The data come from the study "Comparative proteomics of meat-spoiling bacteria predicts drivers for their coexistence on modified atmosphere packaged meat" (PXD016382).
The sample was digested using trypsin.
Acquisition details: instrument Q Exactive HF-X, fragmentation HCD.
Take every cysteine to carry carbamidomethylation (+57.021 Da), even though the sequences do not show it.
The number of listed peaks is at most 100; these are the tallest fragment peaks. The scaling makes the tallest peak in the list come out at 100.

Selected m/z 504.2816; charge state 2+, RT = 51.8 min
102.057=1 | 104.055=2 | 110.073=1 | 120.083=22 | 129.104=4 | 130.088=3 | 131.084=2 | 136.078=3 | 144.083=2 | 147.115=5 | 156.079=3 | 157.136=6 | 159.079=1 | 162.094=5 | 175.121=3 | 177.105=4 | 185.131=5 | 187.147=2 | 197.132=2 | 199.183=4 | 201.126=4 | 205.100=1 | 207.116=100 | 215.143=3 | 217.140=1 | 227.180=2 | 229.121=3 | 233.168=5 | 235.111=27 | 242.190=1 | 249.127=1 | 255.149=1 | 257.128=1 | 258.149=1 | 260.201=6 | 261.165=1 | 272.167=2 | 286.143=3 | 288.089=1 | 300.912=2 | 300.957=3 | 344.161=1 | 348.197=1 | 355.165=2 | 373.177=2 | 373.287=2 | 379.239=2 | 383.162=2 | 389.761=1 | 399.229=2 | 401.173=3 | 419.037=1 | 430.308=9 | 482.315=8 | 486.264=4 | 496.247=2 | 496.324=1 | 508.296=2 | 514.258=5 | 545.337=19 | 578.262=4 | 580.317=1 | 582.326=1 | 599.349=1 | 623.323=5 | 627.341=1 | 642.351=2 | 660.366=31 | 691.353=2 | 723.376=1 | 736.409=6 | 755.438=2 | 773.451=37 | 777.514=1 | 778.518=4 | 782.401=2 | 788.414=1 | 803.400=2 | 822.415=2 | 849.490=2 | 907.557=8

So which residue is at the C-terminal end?
Lysine, symbol K.

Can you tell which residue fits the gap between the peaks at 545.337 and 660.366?
Taking the difference yields 115.029, in agreement with aspartate (D), residue mass 115.027.

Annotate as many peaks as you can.
120.083 -> immonium F, 129.104 -> y1-H2O, 130.088 -> y1-NH3, 147.115 -> y1, 199.183 -> int. LL-CO, 201.126 -> int. ID-CO, 207.116 -> a2, 227.180 -> int. LL, 229.121 -> int. ID, 233.168 -> int. FI-CO, 235.111 -> b2, 242.190 -> y2-H2O, 260.201 -> y2, 261.165 -> int. FI, 286.143 -> int. N(deam)GL, 288.089 -> int. DN(deam)G, 348.197 -> b3, 373.287 -> y3, 399.229 -> int. N(deam)GLL, 401.173 -> int. IDN(deam)G, 430.308 -> y4, 545.337 -> y5, 642.351 -> y6-H2O, 660.366 -> y6, 755.438 -> y7-H2O, 773.451 -> y7

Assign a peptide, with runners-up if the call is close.
SFIDN(deam)GLLK
Confidence: 0.99

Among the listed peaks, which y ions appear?
y1, y2, y3, y4, y5, y6 and y7.

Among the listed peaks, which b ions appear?
b2 and b3.

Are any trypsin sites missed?
Count: 0.